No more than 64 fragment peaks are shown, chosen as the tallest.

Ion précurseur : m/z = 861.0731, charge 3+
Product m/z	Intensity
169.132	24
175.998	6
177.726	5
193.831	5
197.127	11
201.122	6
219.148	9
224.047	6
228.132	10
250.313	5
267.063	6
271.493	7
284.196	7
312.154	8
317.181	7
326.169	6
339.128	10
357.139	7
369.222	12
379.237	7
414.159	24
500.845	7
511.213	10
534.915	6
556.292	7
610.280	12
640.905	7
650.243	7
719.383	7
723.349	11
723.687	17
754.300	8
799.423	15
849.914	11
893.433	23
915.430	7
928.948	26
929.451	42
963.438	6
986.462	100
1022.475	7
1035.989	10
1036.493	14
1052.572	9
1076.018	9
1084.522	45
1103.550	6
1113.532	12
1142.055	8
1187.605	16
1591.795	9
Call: [Gln->pyro-Glu]-QTSGGPVDASSEYQQELERELFK, 0.90
Mods: cyclisation to pyroglutamate on the N-terminus
Chemical formula: C111H169N29O42
Theoretical neutral mass: 2580.1980 Da
Explained intensity: 58%
Bonds covered: 7 of 22
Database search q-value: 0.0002
Precursor neutral mass: 2580.197 Da
Residues whose order the peaks leave open: Q1-G4, S11-K23
Fragment assignments: 849.914 y13++, 893.433 y14++, 928.948 y15++, 986.462 y16++, 1035.989 y17++, 1084.522 y18++, 357.139 b4+, 414.159 b5+, 511.213 b6+, 610.280 b7+, 1076.018 y18-NH3++, 339.128 b4-H2O+, 169.132 int(PV-CO), 197.127 int(PV), 312.154 int(PVD), 929.451 y15++ 13C, 1036.493 y17++ 13C

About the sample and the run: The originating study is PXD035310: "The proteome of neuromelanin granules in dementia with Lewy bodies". Sample: Homo sapiens. Cleaved with trypsin. The instrument in this experiment was Orbitrap Fusion Lumos; ions were fragmented by HCD.